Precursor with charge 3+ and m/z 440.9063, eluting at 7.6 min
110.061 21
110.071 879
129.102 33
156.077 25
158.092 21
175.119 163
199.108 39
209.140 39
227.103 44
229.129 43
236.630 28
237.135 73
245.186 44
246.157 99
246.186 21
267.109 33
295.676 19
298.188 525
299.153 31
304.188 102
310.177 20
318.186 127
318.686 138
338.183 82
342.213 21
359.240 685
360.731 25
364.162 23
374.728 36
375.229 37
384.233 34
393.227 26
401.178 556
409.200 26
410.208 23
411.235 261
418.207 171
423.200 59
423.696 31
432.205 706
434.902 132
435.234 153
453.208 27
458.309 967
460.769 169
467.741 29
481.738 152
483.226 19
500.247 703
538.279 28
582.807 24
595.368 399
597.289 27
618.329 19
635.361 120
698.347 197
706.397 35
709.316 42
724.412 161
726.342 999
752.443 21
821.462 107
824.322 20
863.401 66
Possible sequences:
1) REDVPEHVIAR	99%
Modifications: none
Monoisotopic mass: 1319.6946 Da
Intensity explained: 86%
Residues the ladder does not order: E2-D3
Fragment assignments: 726.342 = b6+, 458.309 = y4+, 110.071 = imm. H, 432.205 = b7++, 500.247 = b4+, 359.240 = y3+, 401.178 = b3+, 298.188 = y5++, 595.368 = y5+, 411.235 = y7++, 698.347 = a6+, 460.769 = y8++, 175.119 = y1+, 724.412 = y6+, 435.234 = prec-NH3+++, 481.738 = b8++, 434.902 = prec-H2O+++, 821.462 = y7+, 246.157 = y2+, 237.135 = internal-HV, 863.401 = b7+, 423.200 = b7-H2O++, 227.103 = internal-PE, 229.129 = y2-NH3+, 709.316 = b6-NH3+, 209.140 = internal-HV-CO, 199.108 = internal-PE-CO, 706.397 = y6-H2O+, 267.109 = internal-EH, 299.153 = b5++, 538.279 = b9++, 582.807 = y10++, 364.162 = internal-PEH, 158.092 = y1-NH3+, 342.213 = y3-NH3+

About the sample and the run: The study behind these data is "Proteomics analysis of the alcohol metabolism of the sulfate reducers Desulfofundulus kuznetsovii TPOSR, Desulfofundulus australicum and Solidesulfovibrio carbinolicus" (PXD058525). Sample conditions: organism: Desulfofundulus kuznetsovii; strain: TPOSR; material: cells; genotype: wild type; treatment: electron donor: lactate (control); dose: 20 mM; time: mid-exponential phase; setting: 55 °C. Digestion enzyme: trypsin. These are HCD spectra acquired on Orbitrap Exploris 480.